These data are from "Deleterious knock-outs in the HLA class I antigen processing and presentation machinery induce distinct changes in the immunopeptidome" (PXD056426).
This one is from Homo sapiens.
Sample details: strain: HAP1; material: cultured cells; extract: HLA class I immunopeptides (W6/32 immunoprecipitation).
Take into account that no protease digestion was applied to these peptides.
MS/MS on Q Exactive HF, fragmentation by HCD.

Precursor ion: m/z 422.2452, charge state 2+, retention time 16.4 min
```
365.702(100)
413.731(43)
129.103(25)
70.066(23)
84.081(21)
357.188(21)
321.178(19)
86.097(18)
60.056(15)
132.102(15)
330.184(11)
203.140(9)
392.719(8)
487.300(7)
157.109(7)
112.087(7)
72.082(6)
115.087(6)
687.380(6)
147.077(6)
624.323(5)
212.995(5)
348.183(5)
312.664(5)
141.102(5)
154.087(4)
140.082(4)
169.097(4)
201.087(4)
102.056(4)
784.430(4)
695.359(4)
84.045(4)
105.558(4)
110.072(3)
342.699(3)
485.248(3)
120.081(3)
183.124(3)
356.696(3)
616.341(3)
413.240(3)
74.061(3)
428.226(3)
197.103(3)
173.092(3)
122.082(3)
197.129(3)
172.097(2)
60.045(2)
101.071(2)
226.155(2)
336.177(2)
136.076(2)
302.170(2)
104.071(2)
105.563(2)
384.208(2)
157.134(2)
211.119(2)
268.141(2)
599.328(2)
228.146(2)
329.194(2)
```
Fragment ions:
  132.102 y1 +L
  203.140 y2 +A
  487.300 y5 +AGR
  616.341 y6 +E
  687.380 y7 +A
  228.146 b2 +RA
  357.188 b3 +E
  428.226 b4 +A
  485.248 b5 +G
  321.178 b6++ +R
  356.696 b7++ +A
  211.119 b2-NH3
  624.323 b6-NH3
  312.664 b6-NH3++
  695.359 b7-NH3
  348.183 b7-NH3++
  329.194 a3
  413.240 prec-H2O++
  413.731 prec-NH3++
  84.045 Imm-E-H2O
  86.097 Imm-L/I
  102.056 Imm-E
  112.087 Imm-R-NH3
Best candidate: RAEAGRAL (high)
PTMs: none; Molecular formula: C34H62N14O11; Source protein: Ubiquitin-conjugating enzyme E2 S (UBE2S, Q16763)